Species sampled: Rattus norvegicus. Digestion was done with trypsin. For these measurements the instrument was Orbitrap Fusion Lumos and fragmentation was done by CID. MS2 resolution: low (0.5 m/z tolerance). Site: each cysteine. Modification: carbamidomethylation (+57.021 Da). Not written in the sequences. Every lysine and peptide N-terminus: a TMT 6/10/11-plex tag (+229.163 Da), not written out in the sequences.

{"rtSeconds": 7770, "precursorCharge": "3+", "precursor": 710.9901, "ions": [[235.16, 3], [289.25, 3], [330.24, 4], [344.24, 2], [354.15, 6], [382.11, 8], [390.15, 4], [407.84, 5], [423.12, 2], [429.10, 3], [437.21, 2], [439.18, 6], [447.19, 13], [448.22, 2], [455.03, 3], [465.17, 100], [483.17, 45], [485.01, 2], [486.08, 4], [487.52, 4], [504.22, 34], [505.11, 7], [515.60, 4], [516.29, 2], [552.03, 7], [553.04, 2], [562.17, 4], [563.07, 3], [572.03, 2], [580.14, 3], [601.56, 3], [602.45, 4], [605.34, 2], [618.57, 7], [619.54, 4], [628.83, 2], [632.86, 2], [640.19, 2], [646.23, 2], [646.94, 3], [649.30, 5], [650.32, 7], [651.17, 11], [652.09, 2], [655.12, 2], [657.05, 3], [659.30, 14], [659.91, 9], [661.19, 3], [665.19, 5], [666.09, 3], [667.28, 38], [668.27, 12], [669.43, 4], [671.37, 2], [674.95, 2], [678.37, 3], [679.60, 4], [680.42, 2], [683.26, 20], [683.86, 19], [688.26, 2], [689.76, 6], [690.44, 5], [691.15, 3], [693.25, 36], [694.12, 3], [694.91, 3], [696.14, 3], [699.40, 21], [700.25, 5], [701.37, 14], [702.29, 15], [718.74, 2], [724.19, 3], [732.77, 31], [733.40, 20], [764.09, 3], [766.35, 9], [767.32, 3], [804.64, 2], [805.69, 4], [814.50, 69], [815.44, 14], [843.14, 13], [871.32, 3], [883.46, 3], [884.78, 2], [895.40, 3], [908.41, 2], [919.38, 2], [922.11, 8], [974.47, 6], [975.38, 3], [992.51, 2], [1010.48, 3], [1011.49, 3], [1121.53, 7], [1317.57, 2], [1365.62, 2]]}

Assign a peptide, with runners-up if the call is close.
AGDEVICM(+15.99)DEVYGGTNR, high

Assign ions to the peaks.
289.25 y2+ +NR | 390.15 y3+ +T | 447.19 y4+ +G | 504.22 y5+ +G | 667.28 y6+ +Y | 766.35 y7+ +V | 895.40 y8+ +E | 1010.48 y9+ +D | 1317.57 y11+ +CM(+15.99) | 659.30 y11++ | 701.37 b5+ | 974.47 b7+ +IC | 1121.53 b8+ +M(+15.99) | 1365.62 b10+ +DE | 732.77 b11++ +V | 843.14 b13++ +YG | 871.32 b14++ +G | 922.11 b15++ +T | 649.30 y6-H2O+ | 330.24 a2+ | 683.26 b10++ or b5-H2O+ | 814.50 b12++ or b6+ | 505.11 y5+ 13C | 668.27 y6+ 13C | 767.32 y7+ 13C | 975.38 b7+ 13C